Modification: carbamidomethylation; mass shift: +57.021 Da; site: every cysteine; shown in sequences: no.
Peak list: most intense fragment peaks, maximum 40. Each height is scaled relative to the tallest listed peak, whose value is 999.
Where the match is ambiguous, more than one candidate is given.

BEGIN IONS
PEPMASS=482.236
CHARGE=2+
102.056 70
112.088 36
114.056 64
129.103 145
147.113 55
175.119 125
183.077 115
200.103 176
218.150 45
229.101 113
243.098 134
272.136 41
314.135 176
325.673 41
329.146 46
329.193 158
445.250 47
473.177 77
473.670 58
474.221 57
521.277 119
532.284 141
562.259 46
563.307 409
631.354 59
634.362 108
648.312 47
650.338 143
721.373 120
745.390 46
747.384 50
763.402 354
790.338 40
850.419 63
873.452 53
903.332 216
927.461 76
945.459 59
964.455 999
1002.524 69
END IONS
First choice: [Acetyl]-AEASPHPGR (prob. 0.99)
PTMs: acetylation on the N-terminus
Molecular formula: C40H62N14O14
Explained intensity: 31%
Backbone bonds with an ion: 6 of 8
Protein match: E3 ubiquitin-protein ligase RNF126 (RNF126, Q9BV68)
Location: 2-10
Species: Homo sapiens
Ion assignments: {"175.119": "y1", "329.193": "y3", "563.307": "y5", "650.338": "y6", "325.673": "y6++", "721.373": "y7", "850.419": "y8", "114.056": "b1", "243.098": "b2", "314.135": "b3", "102.056": "imm E", "112.088": "imm R-NH3"}

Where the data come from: Sample source (organism): Homo sapiens. Recorded for this sample: strain: HCT116; material: cells; treatment: DSP crosslinking; extract: immunoprecipitation, on-bead tryptic digest. Cleavage enzyme: trypsin. Acquisition instrument: Q Exactive Plus. Peaks come from MaxQuant's processed lists, in which most multiply charged fragments are given as 1+.